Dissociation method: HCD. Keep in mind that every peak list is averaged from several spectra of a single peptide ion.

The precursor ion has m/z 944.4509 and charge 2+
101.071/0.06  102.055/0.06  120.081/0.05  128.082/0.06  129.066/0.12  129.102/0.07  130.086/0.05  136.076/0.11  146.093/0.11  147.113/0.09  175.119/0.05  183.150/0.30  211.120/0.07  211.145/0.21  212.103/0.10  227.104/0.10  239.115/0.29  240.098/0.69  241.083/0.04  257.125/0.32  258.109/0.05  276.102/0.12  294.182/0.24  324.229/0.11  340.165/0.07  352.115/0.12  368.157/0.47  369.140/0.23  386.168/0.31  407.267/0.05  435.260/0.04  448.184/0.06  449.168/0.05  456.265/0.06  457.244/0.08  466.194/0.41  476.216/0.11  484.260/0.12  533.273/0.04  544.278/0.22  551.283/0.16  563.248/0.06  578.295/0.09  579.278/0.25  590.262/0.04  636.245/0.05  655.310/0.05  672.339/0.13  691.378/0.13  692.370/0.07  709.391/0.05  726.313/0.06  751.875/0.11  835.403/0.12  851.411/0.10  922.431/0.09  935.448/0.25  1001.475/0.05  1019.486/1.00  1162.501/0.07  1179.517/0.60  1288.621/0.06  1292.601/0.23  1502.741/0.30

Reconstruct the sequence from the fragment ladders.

The precursor at m/z 944.4509 with charge 2+ has a neutral mass of 1886.887 Da.

y ions read from the C-terminal end; the starting point is water plus a proton (19.018):
y1 147.113: +128.095 = K
y2 294.182: +147.069 = F
y3 457.244: +163.062 = Y
y4 544.278: +87.034 = S
y5 672.339: +128.061 = Q
y6 835.403: +163.064 = Y
y7 922.431: +87.028 = S
y8 1019.486: +97.055 = P
y? 1179.517: +160.031 = a gap, perhaps C + G
y? 1292.601: +113.084 = L/I
y? 1502.741: +210.140 = a gap, perhaps L/I + P
Delta (MH+ - last y): 385.15 = residues not identified by this step

b ladder, read from the N-terminal end, beginning with a proton (1.007):
b2 257.125: +256.118 = a mass that would fit Q + Q
b3 386.168: +129.043 = E
b? 709.391: +323.223 = residues not identified by this step

Reading, N- to C-terminus: [gap 256.118]E[gap 210.140]L[gap 160.031]PSYQSYFK (unresolved stretches are given as masses). Each L may be isoleucine.

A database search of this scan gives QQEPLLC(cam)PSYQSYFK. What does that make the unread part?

QQ weighs 256.117, for the gap of 256.118.
PL weighs 210.137, for the gap of 210.140.
C(cam) weighs 160.031, for the gap of 160.031.
The peptide's calculated mass is 1886.887 Da.

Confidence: secure, 99%
Interpreted peaks: a_1 (101.071) | imm. E (102.055) | imm. F (120.081) | y_1-H2O (129.102) | y_1-NH3 (130.086) | imm. Y (136.076) | y_1 (147.113) | int PL-CO (183.150) | int PL (211.145) | int EP (227.104) | b_2-H2O (239.115) | b_2-NH3 (240.098) | b_2 (257.125) | int QE (258.109) | y_2 (294.182) | int PLL (324.229) | b_3-H2O (368.157) | b_3-NH3 (369.140) | b_3 (386.168) | y_3 (457.244) | b_4-NH3 (466.194) | int PSYQ (476.216) | int PLLC(cam) (484.260) | y_4 (544.278) | int PSYQS (563.248) | b_5-H2O (578.295) | b_5-NH3 (579.278) | y_9(2+) (590.262) | y_5-NH3 (655.310) | y_5 (672.339) | b_6-H2O (691.378) | b_6-NH3 (692.370) | b_6 (709.391) | int PSYQSY (726.313) | y_12(2+) (751.875) | y_6 (835.403) | b_7-H2O (851.411) | y_7 (922.431) | parent-H2O(2+) (935.448) | y_8-H2O (1001.475) | y_8 (1019.486) | y_9 (1179.517) | y_10 (1292.601) | y_12 (1502.741)